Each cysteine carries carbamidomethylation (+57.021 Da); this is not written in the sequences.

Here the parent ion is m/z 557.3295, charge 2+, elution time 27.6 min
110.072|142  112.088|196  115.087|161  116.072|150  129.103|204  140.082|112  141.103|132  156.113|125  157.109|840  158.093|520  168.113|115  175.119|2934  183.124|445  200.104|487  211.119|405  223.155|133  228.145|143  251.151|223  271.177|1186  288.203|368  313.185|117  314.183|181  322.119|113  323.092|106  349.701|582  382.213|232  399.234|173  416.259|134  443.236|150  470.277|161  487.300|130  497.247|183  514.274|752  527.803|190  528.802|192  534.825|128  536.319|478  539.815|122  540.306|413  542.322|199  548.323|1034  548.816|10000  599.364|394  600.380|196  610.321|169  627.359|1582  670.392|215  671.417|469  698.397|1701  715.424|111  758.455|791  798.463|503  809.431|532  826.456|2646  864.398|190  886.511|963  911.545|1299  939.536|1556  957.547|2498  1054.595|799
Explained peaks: 175.119: y1, 288.203: y2, 416.259: y3, 487.300: y4, 600.380: y5, 671.417: y6, 758.455: y7, 886.511: y8, 957.547: y9, 228.145: b2, 443.236: b4, 514.274: b5, 627.359: b6, 314.183: b6(2+), 698.397: b7, 349.701: b7(2+), 826.456: b8, 939.536: b9, 470.277: b9(2+), 157.109: y1-H2O, 158.093: y1-NH3, 271.177: y2-NH3, 399.234: y3-NH3, 211.119: b2-NH3, 497.247: b5-NH3, 809.431: b8-NH3, 599.364: a6, 798.463: a8, 911.545: a9, 548.323: precursor-H2O(2+), 548.816: precursor-NH3(2+), 200.104: int. AQ, 313.185: int. LAQ, 112.088: imm R-NH3
Best hit: RAQSALAQLR
ID confidence: very high
Chemical formula: C46H84N18O14 | Backbone bonds with an ion: 9 of 9 | Protein: 2-amino-3-ketobutyrate coenzyme A ligase, mitochondrial (GCAT, O75600) | Protein positions: 19-28 | Species: Homo sapiens | Measured neutral mass: 1112.644 Da | Order not fixed by the main ion series: none

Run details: In terms of species, the sample is from Homo sapiens. Proteins were digested with trypsin. The spectra were recorded with HCD fragmentation.